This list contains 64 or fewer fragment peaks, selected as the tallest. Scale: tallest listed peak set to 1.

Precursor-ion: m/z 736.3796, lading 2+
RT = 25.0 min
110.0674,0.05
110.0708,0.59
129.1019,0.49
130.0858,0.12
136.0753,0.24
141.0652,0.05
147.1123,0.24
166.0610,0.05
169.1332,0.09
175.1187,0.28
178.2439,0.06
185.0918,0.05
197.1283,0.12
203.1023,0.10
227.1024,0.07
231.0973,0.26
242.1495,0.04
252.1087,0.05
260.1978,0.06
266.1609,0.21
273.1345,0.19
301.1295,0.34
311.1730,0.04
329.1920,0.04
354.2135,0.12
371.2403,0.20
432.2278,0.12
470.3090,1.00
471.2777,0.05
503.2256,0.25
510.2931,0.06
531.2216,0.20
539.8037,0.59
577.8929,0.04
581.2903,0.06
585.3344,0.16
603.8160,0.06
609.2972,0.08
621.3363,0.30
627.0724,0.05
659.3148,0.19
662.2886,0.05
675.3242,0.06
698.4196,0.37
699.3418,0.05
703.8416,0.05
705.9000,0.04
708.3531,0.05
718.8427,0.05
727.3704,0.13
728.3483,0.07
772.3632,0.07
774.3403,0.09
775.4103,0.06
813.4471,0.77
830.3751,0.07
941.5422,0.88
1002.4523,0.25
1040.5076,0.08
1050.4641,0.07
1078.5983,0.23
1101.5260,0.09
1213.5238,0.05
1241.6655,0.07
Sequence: TEYHKDLDVPVR
Probability correct: 99%
Also possible: none found
Modifications: none
Elemental formula: C65H102N18O21
Theoretical neutral mass: 1470.7467 Da
Bonds covered: 9 of 11
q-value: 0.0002
Protein: Phosphoserine aminotransferase (serC, A0A2D3L5L3)
Protein positions: 151-162
Taxon: Prevotella intermedia
Neutral mass: 1470.745 Da
Marked peaks:
110.0674,0.05 "?"
110.0708,0.59 "immonium H"
129.1019,0.49 "?"
130.0858,0.12 "?"
136.0753,0.24 "immonium Y"
141.0652,0.05 "?"
147.1123,0.24 "?"
166.0610,0.05 "?"
169.1332,0.09 "int VP-CO"
175.1187,0.28 "y1"
178.2439,0.06 "?"
185.0918,0.05 "?"
197.1283,0.12 "int VP"
203.1023,0.10 "a2"
227.1024,0.07 "?"
231.0973,0.26 "b2"
242.1495,0.04 "?"
252.1087,0.05 "?"
260.1978,0.06 "?"
266.1609,0.21 "int HK"
273.1345,0.19 "int YH-CO"
301.1295,0.34 "int YH"
311.1730,0.04 "?"
329.1920,0.04 "?"
354.2135,0.12 "y3-NH3"
371.2403,0.20 "y3"
432.2278,0.12 "?"
470.3090,1.00 "y4"
471.2777,0.05 "y8²⁺"
503.2256,0.25 "a4"
510.2931,0.06 "?"
531.2216,0.20 "b4"
539.8037,0.59 "y9²⁺"
577.8929,0.04 "?"
581.2903,0.06 "?"
585.3344,0.16 "y5"
603.8160,0.06 "?"
609.2972,0.08 "?"
621.3363,0.30 "y10²⁺"
627.0724,0.05 "?"
659.3148,0.19 "b5"
662.2886,0.05 "?"
675.3242,0.06 "?"
698.4196,0.37 "y6"
699.3418,0.05 "?"
703.8416,0.05 "?"
705.9000,0.04 "?"
708.3531,0.05 "?"
718.8427,0.05 "?"
727.3704,0.13 "precursor-H2O²⁺"
728.3483,0.07 "?"
772.3632,0.07 "?"
774.3403,0.09 "b6"
775.4103,0.06 "?"
813.4471,0.77 "y7"
830.3751,0.07 "?"
941.5422,0.88 "y8"
1002.4523,0.25 "b8"
1040.5076,0.08 "?"
1050.4641,0.07 "?"
1078.5983,0.23 "y9"
1101.5260,0.09 "b9"
1213.5238,0.05 "?"
1241.6655,0.07 "y10"

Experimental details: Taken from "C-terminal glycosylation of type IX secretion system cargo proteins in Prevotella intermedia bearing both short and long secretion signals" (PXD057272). Biological source: Prevotella intermedia ATCC 25611 = DSM 20706. The proteins had been digested by trypsin. Instrument: Orbitrap Fusion Lumos.